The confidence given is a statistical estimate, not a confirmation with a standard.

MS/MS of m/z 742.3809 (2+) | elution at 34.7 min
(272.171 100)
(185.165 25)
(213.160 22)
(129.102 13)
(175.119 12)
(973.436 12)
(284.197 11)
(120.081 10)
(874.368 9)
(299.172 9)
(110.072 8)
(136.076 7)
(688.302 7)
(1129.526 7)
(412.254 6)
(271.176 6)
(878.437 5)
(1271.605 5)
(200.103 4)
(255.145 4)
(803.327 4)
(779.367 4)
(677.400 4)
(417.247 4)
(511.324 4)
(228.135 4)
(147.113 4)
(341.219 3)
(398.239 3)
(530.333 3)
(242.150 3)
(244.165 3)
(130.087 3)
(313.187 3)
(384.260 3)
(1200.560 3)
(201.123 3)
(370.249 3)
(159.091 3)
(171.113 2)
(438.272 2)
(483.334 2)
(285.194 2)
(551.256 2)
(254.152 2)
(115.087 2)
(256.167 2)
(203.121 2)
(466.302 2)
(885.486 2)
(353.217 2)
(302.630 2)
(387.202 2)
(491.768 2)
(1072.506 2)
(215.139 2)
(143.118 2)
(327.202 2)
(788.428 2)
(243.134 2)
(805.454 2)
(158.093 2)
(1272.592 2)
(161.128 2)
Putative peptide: LVAAGVVADWDDPR
Certainty: almost certain
Formula: C66H102N18O21 | Precursor error: +0.4 ppm | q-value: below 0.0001 | Protein: glutamine--tRNA ligase (EmuJ_000248300, A0A087W1R7) | Protein positions: 286-299 | Taxon: Echinococcus multilocularis | Stretches of unproven order: L1-V2, W10-D11
Assigned peaks:
(272.171 100) = y2
(185.165 25) = a2
(213.160 22) = b2
(129.102 13) = ?
(175.119 12) = y1
(973.436 12) = y8
(284.197 11) = b3
(120.081 10) = ?
(874.368 9) = y7
(299.172 9) = int. VAAG
(110.072 8) = ?
(136.076 7) = ?
(688.302 7) = y5
(1129.526 7) = y10
(412.254 6) = b5
(271.176 6) = ?
(878.437 5) = ?
(1271.605 5) = y12
(200.103 4) = int. AAG
(255.145 4) = y2-NH3
(803.327 4) = y6
(779.367 4) = ?
(677.400 4) = ?
(417.247 4) = ?
(511.324 4) = b6
(228.135 4) = int. AGV
(147.113 4) = ?
(341.219 3) = ?
(398.239 3) = ?
(530.333 3) = ?
(242.150 3) = int. VAA
(244.165 3) = ?
(130.087 3) = ?
(313.187 3) = ?
(384.260 3) = a5
(1200.560 3) = y11
(201.123 3) = ?
(370.249 3) = ?
(159.091 3) = Imm-W
(171.113 2) = int. VA
(438.272 2) = ?
(483.334 2) = ?
(285.194 2) = ?
(551.256 2) = ?
(254.152 2) = ?
(115.087 2) = ?
(256.167 2) = int. GVV
(203.121 2) = ?
(466.302 2) = ?
(885.486 2) = ?
(353.217 2) = ?
(302.630 2) = ?
(387.202 2) = y3
(491.768 2) = ?
(1072.506 2) = y9
(215.139 2) = ?
(143.118 2) = int. VA-CO
(327.202 2) = int. AGVV
(788.428 2) = ?
(243.134 2) = ?
(805.454 2) = ?
(158.093 2) = y1-NH3
(1272.592 2) = ?
(161.128 2) = ?

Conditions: Sample origin: Echinococcus multilocularis. The sample: material: metacestode vesicle tissue; method: nanoLC C18, Q Exactive, data-dependent label-free. The enzyme used for digestion was trypsin. Which fragmentation method? HCD.